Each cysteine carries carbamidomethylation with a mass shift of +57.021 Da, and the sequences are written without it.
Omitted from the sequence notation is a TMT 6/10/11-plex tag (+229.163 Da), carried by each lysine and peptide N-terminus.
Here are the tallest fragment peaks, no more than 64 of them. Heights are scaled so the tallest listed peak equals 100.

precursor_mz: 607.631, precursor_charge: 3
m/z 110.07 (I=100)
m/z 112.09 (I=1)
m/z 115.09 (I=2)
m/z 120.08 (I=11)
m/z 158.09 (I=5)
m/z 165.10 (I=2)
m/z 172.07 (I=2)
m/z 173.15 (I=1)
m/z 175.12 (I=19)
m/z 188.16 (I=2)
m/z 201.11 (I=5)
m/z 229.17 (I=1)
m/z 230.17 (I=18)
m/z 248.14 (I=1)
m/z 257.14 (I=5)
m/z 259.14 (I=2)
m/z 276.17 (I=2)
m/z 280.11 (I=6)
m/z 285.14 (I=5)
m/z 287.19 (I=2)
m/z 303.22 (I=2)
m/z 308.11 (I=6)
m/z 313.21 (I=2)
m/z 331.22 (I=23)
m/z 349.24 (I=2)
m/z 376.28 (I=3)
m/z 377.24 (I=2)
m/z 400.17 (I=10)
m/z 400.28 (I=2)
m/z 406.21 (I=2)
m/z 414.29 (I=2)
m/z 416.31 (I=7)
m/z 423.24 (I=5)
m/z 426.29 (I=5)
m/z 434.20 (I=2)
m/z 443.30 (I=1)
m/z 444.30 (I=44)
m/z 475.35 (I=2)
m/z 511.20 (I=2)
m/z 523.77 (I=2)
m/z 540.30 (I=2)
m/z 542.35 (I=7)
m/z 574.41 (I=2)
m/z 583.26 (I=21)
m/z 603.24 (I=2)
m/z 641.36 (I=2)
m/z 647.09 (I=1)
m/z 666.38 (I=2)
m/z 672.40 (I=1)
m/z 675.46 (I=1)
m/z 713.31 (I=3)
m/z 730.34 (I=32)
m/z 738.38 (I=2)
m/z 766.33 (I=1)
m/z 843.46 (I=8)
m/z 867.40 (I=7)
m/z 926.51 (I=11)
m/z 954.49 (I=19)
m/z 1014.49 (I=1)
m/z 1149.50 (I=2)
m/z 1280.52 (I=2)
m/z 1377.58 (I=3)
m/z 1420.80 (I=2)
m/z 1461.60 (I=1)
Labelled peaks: 110.07 [Imm-H]; 112.09 [Imm-R-NH3]; 120.08 [Imm-F]; 158.09 [y1-NH3]; 175.12 [y1]; 230.17 [intact tag]; 257.14 [internal-HF-CO]; 259.14 [y2-NH3]; 276.17 [y2]; 280.11 [internal-FC-CO]; 285.14 [internal-HF]; 303.22 [a1]; 308.11 [internal-FC]; 331.22 [b1]; 406.21 [y3-NH3]; 416.31 [a2]; 423.24 [y3]; 426.29 [b2-H2O]; 434.20 [y6^2]; 444.30 [b2]; 511.20 [internal-PMD[-18.0106]GQ]; 583.26 [y4]; 672.40 [b4]; 713.31 [y5-NH3]; 730.34 [y5]; 867.40 [y6]; 954.49 [b7]; 1149.50 [y9]; 1280.52 [y10]; 1377.58 [y11]
What it could be:
1. TIPMD[-18.0106]GQHFCFTR [0.85]
Modifications: dehydration on D5
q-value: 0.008
Protein: Aldehyde dehydrogenase X, mitochondrial (ALDH1B1, P30837)
Protein's organism: Homo sapiens
Observed mass: 1819.871 Da
Stretches of unproven order: D5-Q7

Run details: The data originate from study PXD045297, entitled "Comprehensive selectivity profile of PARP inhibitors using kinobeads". Sample species: Homo sapiens. The peptides come from proteins digested with trypsin.